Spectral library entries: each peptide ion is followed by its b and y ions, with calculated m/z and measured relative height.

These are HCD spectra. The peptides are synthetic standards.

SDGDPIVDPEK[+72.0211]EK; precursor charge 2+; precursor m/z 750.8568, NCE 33
147.113	4	y1
203.066	23	b2
260.088	13	b3
276.155	3	y2
375.115	17	b4
472.167	6	b5
476.271	10	y3
563.803	22	y9^2+
585.251	9	b6
605.314	3	y4
684.320	3	b7
702.367	100	y5
817.394	35	y6
916.462	47	y7
1029.546	13	y8
1126.599	41	y9
1298.647	3	y11

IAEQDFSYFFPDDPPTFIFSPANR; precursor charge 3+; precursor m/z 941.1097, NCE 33
175.119	24	y1
185.128	10	b2
229.130	2	y4^2+
289.162	2	y2
314.171	6	b3
346.180	14	y6^2+
360.199	2	y3
442.230	4	b4
457.252	45	y4
544.284	53	y5
557.257	7	b5
575.306	7	y10^2+
623.833	100	y11^2+
691.352	92	y6
704.325	5	b6
787.386	5	y14^2+
791.357	2	b7
804.436	54	y7
951.505	41	y8
954.420	7	b8
1052.552	27	y9
1101.489	5	b9
1149.605	84	y10
1246.658	89	y11
1361.685	5	y12
1476.712	4	y13
1573.765	8	y14

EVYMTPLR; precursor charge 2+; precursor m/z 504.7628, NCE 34
175.119	62	y1
229.118	21	b2
288.203	11	y2
385.256	52	y3
392.182	3	b3
440.241	2	y7^2+
486.303	79	y4
617.344	69	y5
780.407	100	y6
879.476	5	y7

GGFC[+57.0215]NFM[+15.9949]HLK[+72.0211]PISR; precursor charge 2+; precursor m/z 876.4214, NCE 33
175.119	16	y1
262.119	7	b3
262.151	13	y2
375.235	2	y3
461.777	5	y7^2+
472.288	100	y4
535.295	2	y8^2+
536.192	1	b5
608.829	1	y9^2+
665.850	2	y10^2+
672.404	42	y5
683.261	1	b6
785.488	34	y6
847.911	2	y13^2+
922.547	44	y7
1069.582	8	y8
1330.694	3	y10

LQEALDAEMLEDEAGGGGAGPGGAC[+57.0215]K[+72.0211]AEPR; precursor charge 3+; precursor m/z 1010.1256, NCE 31
175.119	8	y1
242.150	25	b2
272.172	100	y2
371.193	10	b3
401.214	24	y3
442.230	16	b4
472.251	22	y4
480.732	1	y8^2+
509.243	1	y9^2+
555.314	11	b5
586.280	54	y11^2+
621.798	1	y12^2+
650.309	7	y13^2+
670.341	4	b6
672.367	10	y5
678.820	4	y14^2+
707.331	7	y15^2+
735.841	4	y16^2+
741.378	4	b7
835.881	1	y18^2+
870.420	14	b8
960.457	9	y8
1001.461	15	b9
1017.478	14	y9
1114.531	1	y10
1114.545	54	b10
1171.552	54	y11
1180.018	1	y24^2+
1243.588	10	b11
1279.063	1	b26^2+
1299.611	11	y13
1314.581	1	b27^2+
1356.632	9	y14
1358.614	5	b12
1413.654	5	y15
1458.143	1	y29^2+
1470.675	5	y16
1487.657	4	b13
1558.694	2	b14
1615.716	1	b15
1672.737	1	b16
1729.759	1	b17
1786.780	1	b18
1857.817	1	b19
1914.825	1	y20
1914.839	1	b20

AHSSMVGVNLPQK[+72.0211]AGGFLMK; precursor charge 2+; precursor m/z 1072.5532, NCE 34
147.113	35	y1
209.103	100	b2
278.153	16	y2
296.135	29	b3
383.167	19	b4
514.208	16	b5
595.327	16	y5
613.276	29	b6
652.349	24	y6
670.298	26	b7
723.386	25	y7
769.366	20	b8
877.438	14	b17^2+
883.409	21	b9
923.502	14	y8
996.493	17	b10
1148.613	95	y10
1375.740	29	y12
1531.830	28	y14

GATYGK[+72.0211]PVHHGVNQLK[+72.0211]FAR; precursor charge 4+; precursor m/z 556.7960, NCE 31
129.066	27	b2
175.119	33	y1
197.116	12	y3^2+
230.114	21	b3
246.156	13	y2
297.174	17	y4^2+
353.716	8	y5^2+
374.187	1	b7^2+
374.189	1	b10^3+
393.224	70	y3
464.234	8	b13^3+
474.767	1	y7^2+
492.251	2	b9^2+
592.329	3	y14^3+
593.341	100	y4
611.336	1	y15^3+
621.341	8	y10^2+
650.314	1	b6
660.343	3	b17^3+
665.690	5	y16^3+
689.871	15	y11^2+
695.847	24	b13^2+
699.373	1	y17^3+
706.425	16	y5
759.876	12	b14^2+
787.931	53	y13^2+
816.418	9	b15^2+
834.483	5	y6
887.989	3	y14^2+
916.500	25	y15^2+
948.526	6	y7
1047.595	1	y8
1048.555	1	y17^2+
1104.616	7	y9
1241.675	7	y10
1378.734	1	y11
1390.686	1	b13

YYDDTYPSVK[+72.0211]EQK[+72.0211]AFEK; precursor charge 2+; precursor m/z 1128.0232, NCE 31
147.113	8	y1
276.155	6	y2
327.134	20	b2
423.224	12	y3
442.161	15	b3
494.261	14	y4
557.188	13	b4
625.835	1	y9^2+
658.235	31	b5
694.377	6	y5
717.877	16	y11^2+
781.338	1	b12^2+
799.409	9	y12^2+
821.299	6	b6
822.436	7	y6
918.352	1	b7
951.478	14	y7
990.449	2	b15^2+
1046.491	1	y16^2+
1104.452	1	b9
1151.594	26	y8
1250.663	4	y9
1304.568	1	b10
1337.695	7	y10
1434.747	100	y11
1597.811	6	y12
1698.859	3	y13
1928.912	1	y15

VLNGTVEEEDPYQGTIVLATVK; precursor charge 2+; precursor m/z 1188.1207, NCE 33
147.113	15	y1
213.160	22	b2
246.181	9	y2
327.203	10	b3
347.229	21	y3
384.224	6	b4
418.266	36	y4
485.272	12	b5
531.350	40	y5
584.340	7	b6
630.419	33	y6
645.377	3	y12^2+
743.503	10	y7
842.425	5	b8
844.550	5	y8
901.572	37	y9
1029.630	11	y10
1086.495	8	b10
1192.694	7	y11
1289.746	100	y12
1346.611	4	b12
1404.773	32	y13
1533.816	22	y14
1662.859	15	y15
1791.901	19	y16
1890.969	4	y17

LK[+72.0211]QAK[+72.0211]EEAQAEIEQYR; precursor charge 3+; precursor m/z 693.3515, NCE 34
175.119	48	y1
314.207	27	b2
338.182	20	y2
357.213	21	b5^2+
421.735	14	b6^2+
442.266	32	b3
466.241	31	y3
486.256	11	b7^2+
513.303	24	b4
521.774	4	b8^2+
595.283	55	y4
621.322	4	b10^2+
708.367	55	y5
713.419	28	b5
837.410	70	y6
842.462	16	b6
908.447	100	y7
971.504	15	b7
1036.506	33	y8
1042.542	8	b8
1107.543	19	y9

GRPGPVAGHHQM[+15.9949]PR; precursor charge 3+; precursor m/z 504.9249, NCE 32
175.119	11	y1
210.107	1	y3^2+
214.130	25	b2
233.132	15	b5^2+
272.172	23	y2
318.185	2	b7^2+
342.666	59	y5^2+
368.204	9	b4
411.195	34	y6^2+
415.225	42	b9^2+
419.207	18	y3
465.257	2	b5
483.754	6	b10^2+
547.266	50	y4
547.784	25	b11^2+
564.325	17	b6
573.285	11	y10^2+
601.796	29	y11^2+
635.362	17	b7
650.322	18	y12^2+
684.325	46	y5
692.384	60	b8
821.384	8	y6
829.443	100	b9
878.405	1	y7
949.442	3	y8

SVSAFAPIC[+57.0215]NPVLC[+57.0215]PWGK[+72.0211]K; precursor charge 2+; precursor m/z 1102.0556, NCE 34
147.113	9	y1
187.108	23	b2
274.140	13	b3
345.177	13	b4
347.229	11	y2
404.250	35	y3
492.245	7	b5
590.330	11	y4
687.382	100	y5

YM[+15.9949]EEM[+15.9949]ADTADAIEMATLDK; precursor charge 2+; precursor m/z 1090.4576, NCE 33
147.113	77	y1
262.140	50	y2
311.106	100	b2
375.224	33	y3
440.149	38	b3
476.271	93	y4
547.309	61	y5
569.191	37	b4
678.349	57	y6
807.392	78	y7
902.291	14	b7
920.476	26	y8
991.513	39	y9
1106.540	41	y10
1177.577	41	y11
1278.625	48	y12
1393.651	37	y13
1464.689	59	y14